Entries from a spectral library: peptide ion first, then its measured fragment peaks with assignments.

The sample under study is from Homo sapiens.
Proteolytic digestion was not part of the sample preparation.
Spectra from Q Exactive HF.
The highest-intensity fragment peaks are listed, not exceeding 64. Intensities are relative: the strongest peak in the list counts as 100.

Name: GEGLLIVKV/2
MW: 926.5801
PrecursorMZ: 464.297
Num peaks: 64
102.055 5 imm E
115.087 3
118.087 3 y1
122.082 2
124.040 5
129.103 80
141.066 29
143.118 12 internal GL-28
159.077 57 a2
171.113 3 internal GL
173.129 3
178.151 12
187.072 49 b2
199.181 4 internal LL-28
200.140 3
201.124 4
226.156 4
227.176 10 internal LL
229.155 4 y2-17
244.093 39 b3
246.182 67 y2
255.135 4
284.198 23 internal GLL
286.213 3 y5^2
311.172 9
312.156 4
326.245 4 internal LIV
329.183 28 a4
340.260 3 internal LLI
345.250 36 y3
357.178 14 b4
369.287 4
383.266 9
397.282 25 internal GLLI
420.146 10
424.257 3
425.241 4
442.267 11 a5
452.252 4 b5-18
455.335 26
458.335 36 y4
468.356 4
470.263 8 b5
477.613 4
496.351 14
499.206 5
551.320 4
555.352 3 a6
560.654 4
565.335 6 b6-18
569.331 3
571.419 62 y5
583.348 6 b6
654.421 3 a7
664.404 8 b7-18
673.811 3
681.504 5
682.414 3 b7
684.504 8 y6
723.516 4
741.525 100 y7
810.509 4 b8
909.578 13
1254.385 3
Assignment confidence: near certain, 98%